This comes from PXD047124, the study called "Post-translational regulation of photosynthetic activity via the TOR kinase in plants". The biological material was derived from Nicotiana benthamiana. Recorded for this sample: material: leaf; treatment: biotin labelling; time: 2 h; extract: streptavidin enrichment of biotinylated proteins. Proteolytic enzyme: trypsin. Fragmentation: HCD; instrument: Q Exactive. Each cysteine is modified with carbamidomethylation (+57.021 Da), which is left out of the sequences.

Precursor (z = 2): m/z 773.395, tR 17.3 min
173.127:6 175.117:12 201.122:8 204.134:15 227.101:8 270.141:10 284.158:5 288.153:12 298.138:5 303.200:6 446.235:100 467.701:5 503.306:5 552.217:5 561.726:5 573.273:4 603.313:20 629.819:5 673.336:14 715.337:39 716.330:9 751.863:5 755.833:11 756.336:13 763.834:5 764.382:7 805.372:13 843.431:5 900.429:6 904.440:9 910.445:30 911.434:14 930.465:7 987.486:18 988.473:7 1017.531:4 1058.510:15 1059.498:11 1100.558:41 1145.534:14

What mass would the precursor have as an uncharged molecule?
The value is 1544.775 Da, the product of (m/z − 1.00728) and 2.

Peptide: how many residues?
16 amino acid residues.

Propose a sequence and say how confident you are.
SLSLSAGSKPGDPSSR, confident

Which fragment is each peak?
173.127 is a2, 175.117 is y1, 201.122 is b2, 270.141 is b3-H2O, 288.153 is b3, 446.235 is y4, 573.273 is y12(2+), 629.819 is y13(2+), 673.336 is y14(2+), 715.337 is y7, 764.382 is parent-H2O(2+), 843.431 is y8, 930.465 is y9, 987.486 is y10, 1058.510 is y11, 1100.558 is b12, 1145.534 is y12

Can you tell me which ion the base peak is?
At m/z 446.235: y4, corresponding to the last 4 residues (PSSR), charge 1+.